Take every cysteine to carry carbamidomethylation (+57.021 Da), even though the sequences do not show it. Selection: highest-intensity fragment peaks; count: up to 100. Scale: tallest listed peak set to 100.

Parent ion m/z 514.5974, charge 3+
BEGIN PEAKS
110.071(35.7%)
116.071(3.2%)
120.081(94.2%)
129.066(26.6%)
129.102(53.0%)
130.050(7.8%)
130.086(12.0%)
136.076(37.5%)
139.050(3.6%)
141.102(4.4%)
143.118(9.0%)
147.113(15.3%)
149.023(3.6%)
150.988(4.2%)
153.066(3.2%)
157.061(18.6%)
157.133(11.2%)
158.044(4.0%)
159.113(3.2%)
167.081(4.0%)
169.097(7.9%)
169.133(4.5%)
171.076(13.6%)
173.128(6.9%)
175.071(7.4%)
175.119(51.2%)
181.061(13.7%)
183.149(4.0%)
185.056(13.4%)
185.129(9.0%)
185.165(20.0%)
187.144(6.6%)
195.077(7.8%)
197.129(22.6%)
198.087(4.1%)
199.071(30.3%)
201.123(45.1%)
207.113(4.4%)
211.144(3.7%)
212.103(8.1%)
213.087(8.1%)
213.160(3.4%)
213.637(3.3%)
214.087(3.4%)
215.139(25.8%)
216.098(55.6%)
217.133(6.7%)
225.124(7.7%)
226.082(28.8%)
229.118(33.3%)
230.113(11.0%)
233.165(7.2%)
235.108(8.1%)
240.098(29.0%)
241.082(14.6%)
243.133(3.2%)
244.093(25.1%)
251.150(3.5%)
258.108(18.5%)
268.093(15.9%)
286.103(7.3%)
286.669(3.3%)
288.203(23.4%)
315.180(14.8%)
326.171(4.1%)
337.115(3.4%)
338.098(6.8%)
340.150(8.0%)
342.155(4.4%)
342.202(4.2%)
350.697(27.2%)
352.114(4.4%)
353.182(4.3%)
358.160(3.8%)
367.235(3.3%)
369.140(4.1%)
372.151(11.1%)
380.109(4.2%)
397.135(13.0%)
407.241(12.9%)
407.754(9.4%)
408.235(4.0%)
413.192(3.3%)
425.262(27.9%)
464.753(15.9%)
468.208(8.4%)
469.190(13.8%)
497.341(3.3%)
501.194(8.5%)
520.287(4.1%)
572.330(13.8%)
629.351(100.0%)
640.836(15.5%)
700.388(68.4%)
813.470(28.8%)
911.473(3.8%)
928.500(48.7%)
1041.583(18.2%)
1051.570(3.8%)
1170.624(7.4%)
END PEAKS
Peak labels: imm H (110.071), imm F (120.081), internal AG (129.066), internal LA-28 (157.133), y1 (175.119), internal LA (185.129), internal ID-28 (201.123), internal EI-28 (215.139), a2 (216.098), internal EI-18 (225.124), b2-18 (226.082), internal ID (229.118), internal EQ-28 (230.113), internal EQ-18 (240.098), internal EI (243.133), b2 (244.093), internal HI (251.150), internal EQ (258.108), y4^2 (286.669), y2 (288.203), y5^2 (315.180), internal EID-18 (340.150), internal GFH (342.155), internal IDL (342.202), y6^2 (350.697), internal EID (358.160), b3 (372.151), y7^2 (407.241), y3-17 (408.235), internal AGFH (413.192), y3 (425.262), y8^2 (464.753), b4 (501.194), y4 (572.330), y5 (629.351), y11-18^2 (640.836), y6 (700.388), y7 (813.470), y8-17 (911.473), y8 (928.500), y9 (1041.583), y10 (1170.624)
First choice: NEQEIDLAGFHIR (prob. 99%)
Calculated monoisotopic mass: 1540.7634 Da | Explained intensity: 65% | Cleavages seen: 11 of 12 | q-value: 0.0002 | From protein: Hydroxyacylglutathione hydrolase GloC (gloC, C7G701) | Residues: 114-126 | Taxon: Roseburia intestinalis | Observed mass: 1540.770 Da

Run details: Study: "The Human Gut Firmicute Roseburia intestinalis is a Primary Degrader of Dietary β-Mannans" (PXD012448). Organism: Roseburia intestinalis L1-82. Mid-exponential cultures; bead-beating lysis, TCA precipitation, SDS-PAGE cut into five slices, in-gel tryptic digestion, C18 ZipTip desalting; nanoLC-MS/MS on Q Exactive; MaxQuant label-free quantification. Sample conditions: strain: L1-82; genome: PRJNA30005; medium: YCFA with 0.5% acetylated galactoglucomannan; time: mid-exponential phase. The digestion used trypsin. Run on Q Exactive, fragmented with HCD.